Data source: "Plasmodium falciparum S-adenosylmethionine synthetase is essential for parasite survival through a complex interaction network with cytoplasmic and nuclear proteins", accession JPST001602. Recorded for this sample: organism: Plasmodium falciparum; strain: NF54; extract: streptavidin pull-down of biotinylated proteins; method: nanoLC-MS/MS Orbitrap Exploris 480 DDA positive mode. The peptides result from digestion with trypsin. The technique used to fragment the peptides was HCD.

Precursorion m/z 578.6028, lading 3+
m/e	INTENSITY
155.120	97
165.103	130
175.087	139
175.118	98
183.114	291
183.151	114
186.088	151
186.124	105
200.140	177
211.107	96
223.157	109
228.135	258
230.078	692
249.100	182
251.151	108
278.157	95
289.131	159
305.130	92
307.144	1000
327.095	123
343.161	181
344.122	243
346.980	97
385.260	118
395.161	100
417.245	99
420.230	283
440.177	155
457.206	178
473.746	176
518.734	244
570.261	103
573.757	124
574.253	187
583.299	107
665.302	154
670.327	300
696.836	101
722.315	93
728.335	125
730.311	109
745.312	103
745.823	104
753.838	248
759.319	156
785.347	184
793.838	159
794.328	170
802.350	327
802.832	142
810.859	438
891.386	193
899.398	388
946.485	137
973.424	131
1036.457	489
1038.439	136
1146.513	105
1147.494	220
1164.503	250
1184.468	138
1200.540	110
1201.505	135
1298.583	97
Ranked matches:
1. INDNIQHNDSYLC[+57.0215]K (0.99)
Calculated mass: 1732.7839 Da | Share of listed intensity explained: 57% | Bonds covered: 12 of 13 | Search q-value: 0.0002
Explained peaks: 200.140 a2 | 211.107 b2-NH3 | 228.135 b2 | 230.078 internal ND | 307.144 y2 | 343.161 b3 | 344.122 internal NDN | 420.230 y3 | 440.177 b4-NH3 | 457.206 b4 | 518.734 y8++ | 573.757 y9-H2O++ | 574.253 y9-NH3++ | 583.299 y4 | 670.327 y5 | 753.838 y12++ | 785.347 y6 | 802.350 y13-NH3++ | 810.859 y13++ | 899.398 y7 | 1036.457 y8 | 1146.513 y9-H2O | 1147.494 y9-NH3 | 1164.503 y9